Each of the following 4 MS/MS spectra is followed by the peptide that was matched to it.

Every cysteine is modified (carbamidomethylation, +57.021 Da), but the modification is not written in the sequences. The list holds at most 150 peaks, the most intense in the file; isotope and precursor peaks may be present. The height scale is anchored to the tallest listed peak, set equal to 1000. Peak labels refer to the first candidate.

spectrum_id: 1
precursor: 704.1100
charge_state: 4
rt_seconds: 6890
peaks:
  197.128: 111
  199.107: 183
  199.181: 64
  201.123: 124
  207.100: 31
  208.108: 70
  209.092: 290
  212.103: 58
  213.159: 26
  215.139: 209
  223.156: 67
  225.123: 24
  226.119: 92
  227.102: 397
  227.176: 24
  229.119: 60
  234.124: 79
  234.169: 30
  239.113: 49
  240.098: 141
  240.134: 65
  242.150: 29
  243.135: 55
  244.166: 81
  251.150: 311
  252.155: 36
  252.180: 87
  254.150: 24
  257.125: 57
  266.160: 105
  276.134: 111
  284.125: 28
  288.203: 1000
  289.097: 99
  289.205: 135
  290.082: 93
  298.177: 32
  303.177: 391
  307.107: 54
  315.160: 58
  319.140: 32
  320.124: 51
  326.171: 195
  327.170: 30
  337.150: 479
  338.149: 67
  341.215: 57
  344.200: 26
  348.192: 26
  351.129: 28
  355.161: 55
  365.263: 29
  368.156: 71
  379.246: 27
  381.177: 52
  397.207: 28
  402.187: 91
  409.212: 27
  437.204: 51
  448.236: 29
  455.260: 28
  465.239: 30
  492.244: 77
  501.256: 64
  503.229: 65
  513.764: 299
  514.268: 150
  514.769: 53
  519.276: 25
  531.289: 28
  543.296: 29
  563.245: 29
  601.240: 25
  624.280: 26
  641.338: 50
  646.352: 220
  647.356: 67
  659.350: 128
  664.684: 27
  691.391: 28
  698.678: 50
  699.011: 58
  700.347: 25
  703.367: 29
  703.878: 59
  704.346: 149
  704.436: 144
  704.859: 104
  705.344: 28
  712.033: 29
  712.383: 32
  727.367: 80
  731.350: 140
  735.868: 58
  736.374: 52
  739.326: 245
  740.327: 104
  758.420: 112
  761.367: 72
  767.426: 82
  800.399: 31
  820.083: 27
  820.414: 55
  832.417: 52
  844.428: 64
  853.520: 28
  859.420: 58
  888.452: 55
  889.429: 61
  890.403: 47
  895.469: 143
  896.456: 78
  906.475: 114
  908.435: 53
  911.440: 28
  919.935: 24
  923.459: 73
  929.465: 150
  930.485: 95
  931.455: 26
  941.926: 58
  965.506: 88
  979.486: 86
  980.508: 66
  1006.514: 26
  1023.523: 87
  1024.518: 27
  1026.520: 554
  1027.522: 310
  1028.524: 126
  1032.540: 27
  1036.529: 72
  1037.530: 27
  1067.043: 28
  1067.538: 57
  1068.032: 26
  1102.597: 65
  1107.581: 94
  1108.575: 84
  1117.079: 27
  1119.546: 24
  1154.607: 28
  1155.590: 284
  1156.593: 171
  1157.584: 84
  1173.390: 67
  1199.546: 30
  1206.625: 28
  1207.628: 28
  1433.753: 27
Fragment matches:
288.203: y2
646.352: y6
832.417: y8
929.465: y9
465.239: y9 2+
1026.520: y10
513.764: y10 2+
1154.607: y11
1067.043: y20 2+
820.083: y23 3+
227.102: b2
355.161: b3
758.420: y14-NH3 2+
1107.581: y21-H2O 2+
209.092: b2-H2O
337.150: b3-H2O
563.245: b5-H2O
199.107: a2
327.170: a3
242.150: int. VAA
284.125: int. PAD
326.171: int. PEV
379.246: int. KLH
381.177: int. PPAD
397.207: int. PEVA
289.205: y2 13C
514.268: y10 2+ 13C
514.769: y10 2+ 13C2
647.356: y6 13C
820.414: y23 3+ 13C
1027.522: y10 13C
1028.524: y10 13C2
1067.538: y20 2+ 13C
1068.032: y20 2+ 13C2
Peptide: EPQPEVAAAEEEKLHKPPADSGVDLR isolated at M+1 (good)
Modifications: none; Intensity explained: 40%; Bonds covered: 9 of 25; Protein match: Monocarboxylate transporter 4 (SLC16A3, O15427); Measured neutral mass: 2812.411 Da (M+1 peak)

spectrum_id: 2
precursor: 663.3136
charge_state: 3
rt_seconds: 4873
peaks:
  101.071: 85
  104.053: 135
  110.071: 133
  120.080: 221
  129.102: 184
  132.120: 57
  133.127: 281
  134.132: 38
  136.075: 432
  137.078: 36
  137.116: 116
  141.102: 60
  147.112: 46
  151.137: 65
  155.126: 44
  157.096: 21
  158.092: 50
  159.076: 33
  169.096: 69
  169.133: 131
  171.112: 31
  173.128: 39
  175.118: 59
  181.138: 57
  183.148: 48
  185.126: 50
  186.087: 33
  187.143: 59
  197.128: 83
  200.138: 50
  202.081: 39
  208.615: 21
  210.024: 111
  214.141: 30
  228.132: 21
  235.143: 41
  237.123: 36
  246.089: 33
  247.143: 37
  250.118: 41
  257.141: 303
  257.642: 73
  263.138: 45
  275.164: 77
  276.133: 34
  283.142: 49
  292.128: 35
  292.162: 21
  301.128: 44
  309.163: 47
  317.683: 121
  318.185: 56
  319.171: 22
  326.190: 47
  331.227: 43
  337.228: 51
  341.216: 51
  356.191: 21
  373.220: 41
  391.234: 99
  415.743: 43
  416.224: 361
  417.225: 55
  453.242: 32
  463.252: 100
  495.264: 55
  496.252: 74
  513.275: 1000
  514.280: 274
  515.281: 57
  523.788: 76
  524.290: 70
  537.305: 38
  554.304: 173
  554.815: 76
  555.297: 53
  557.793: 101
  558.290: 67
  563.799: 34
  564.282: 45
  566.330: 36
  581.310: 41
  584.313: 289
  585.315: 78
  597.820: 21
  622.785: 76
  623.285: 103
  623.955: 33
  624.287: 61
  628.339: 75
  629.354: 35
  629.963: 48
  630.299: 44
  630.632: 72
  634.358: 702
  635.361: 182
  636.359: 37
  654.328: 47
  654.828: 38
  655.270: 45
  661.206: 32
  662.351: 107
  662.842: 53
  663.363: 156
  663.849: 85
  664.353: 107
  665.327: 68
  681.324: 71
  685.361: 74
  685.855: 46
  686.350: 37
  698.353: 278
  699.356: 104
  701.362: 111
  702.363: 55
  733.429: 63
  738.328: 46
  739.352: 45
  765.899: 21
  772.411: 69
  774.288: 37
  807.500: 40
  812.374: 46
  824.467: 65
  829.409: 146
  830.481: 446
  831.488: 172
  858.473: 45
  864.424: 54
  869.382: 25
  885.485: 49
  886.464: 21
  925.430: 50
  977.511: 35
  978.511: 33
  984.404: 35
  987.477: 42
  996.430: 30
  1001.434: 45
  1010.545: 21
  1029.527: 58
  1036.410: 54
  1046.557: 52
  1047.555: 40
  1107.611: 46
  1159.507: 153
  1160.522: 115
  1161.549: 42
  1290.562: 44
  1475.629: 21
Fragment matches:
175.118: y1
319.171: y3
416.224: y4
208.615: y4 2+
513.275: y5
257.141: y5 2+
584.313: y6
698.353: y7
1001.434: y10
1159.507: y12
292.162: b2
391.234: b3
701.362: b5
829.409: b6
987.477: b8
1290.562: b11
738.328: b13 2+
158.092: y1-NH3
495.264: y5-H2O
496.252: y5-NH3
681.324: y7-NH3
812.374: y8-NH3
984.404: y10-NH3
373.220: b3-H2O
141.102: int. AP-CO
159.076: int. GT
169.096: int. AP
186.087: int. QG
235.143: int. YV-CO
246.089: int. MN
263.138: int. YV
276.133: int. FQ
101.071: Q immonium
104.053: M immonium
120.080: F immonium
136.075: Y immonium
137.078: Y immonium 13C
257.642: y5 2+ 13C
417.225: y4 13C
514.280: y5 13C
515.281: y5 13C2
585.315: y6 13C
699.356: y7 13C
702.363: b5 13C
Peptide: KYVYFQGTGDMNAPPGSR (firm)
Modifications: none; Intensity explained: 41%; Bonds covered: 11 of 17; Protein match: RNA polymerase II subunit A C-terminal domain phosphatase (CTDP1, Q9Y5B0); Measured neutral mass: 1986.919 Da

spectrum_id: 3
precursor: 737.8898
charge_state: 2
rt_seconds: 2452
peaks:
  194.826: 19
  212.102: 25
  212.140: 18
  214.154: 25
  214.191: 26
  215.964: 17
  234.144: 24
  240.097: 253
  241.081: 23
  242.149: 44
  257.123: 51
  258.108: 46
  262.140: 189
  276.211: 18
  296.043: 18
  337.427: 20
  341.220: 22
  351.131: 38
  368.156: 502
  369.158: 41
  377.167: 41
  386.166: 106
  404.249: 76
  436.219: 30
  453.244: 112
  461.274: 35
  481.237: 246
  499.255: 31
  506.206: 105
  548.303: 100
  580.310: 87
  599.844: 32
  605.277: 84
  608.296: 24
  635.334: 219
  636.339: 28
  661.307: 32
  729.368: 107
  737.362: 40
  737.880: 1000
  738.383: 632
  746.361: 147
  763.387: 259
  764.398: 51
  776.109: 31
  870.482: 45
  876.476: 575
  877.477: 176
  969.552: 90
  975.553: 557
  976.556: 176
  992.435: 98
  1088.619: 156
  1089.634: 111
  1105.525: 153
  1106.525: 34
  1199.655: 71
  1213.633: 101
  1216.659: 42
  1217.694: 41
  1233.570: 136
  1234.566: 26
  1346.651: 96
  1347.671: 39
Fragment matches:
234.144: y2
404.249: y4
461.274: y5
548.303: y6
635.334: y7
763.387: y8
876.476: y9
975.553: y10
1088.619: y11
258.108: b2
386.166: b3
499.255: b4
746.361: y8-NH3
1199.655: y12-NH3
599.844: y12-H2O 2+
240.097: b2-H2O
241.081: b2-NH3
368.156: b3-H2O
481.237: b4-H2O
580.310: b5-H2O
214.154: int. QI-CO
242.149: int. QI
257.123: int. QQ
341.220: int. QIV
369.158: b3-H2O 13C
636.339: y7 13C
877.477: y9 13C
976.556: y10 13C
Peptide: EQQIVIQSSGGLSK isolated at M+1 (good)
Modifications: none; Intensity explained: 53%; Bonds covered: 10 of 13; Protein match: Stress-70 protein, mitochondrial (HSPA9, P38646); Measured neutral mass: 1473.765 Da (M+1 peak)

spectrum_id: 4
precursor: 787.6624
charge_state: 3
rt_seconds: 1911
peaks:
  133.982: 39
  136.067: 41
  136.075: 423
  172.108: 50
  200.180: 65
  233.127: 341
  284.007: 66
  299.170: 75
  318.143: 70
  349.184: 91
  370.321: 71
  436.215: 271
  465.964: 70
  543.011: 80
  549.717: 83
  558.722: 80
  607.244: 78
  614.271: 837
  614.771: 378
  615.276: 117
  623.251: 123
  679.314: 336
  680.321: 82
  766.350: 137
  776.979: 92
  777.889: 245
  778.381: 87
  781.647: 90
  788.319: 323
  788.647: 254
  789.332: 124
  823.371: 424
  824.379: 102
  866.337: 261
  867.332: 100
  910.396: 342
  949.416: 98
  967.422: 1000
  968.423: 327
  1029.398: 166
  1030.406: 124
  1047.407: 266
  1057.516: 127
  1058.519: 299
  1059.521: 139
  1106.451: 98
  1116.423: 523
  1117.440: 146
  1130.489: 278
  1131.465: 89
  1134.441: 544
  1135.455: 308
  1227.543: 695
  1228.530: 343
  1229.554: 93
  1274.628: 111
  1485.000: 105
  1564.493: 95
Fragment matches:
349.184: y3
436.215: y4
679.314: y6
766.350: y7
823.371: y8
910.396: y9
967.422: y10
1130.489: y11
1227.543: y12
614.271: y12 2+
1134.441: b12
949.416: y10-H2O
1116.423: b12-H2O
558.722: b12-H2O 2+
607.244: b13-H2O 2+
1106.451: a12
318.143: int. YGP
136.075: Y immonium
614.771: y12 2+ 13C
615.276: y12 2+ 13C2
680.321: y6 13C
824.379: y8 13C
968.423: y10 13C
1135.455: b12 13C
Peptide: [+42.0106]-HGSGSGQSSSYGPYGSGSGWSSSR (good)
Modifications: acetylation on the N-terminus; Intensity explained: 61%; Bonds covered: 9 of 23; Protein match: Hornerin (HRNR, Q86YZ3); Measured neutral mass: 2359.965 Da

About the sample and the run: organism=Homo sapiens. Digestion enzyme: trypsin. Fragmentation type: HCD.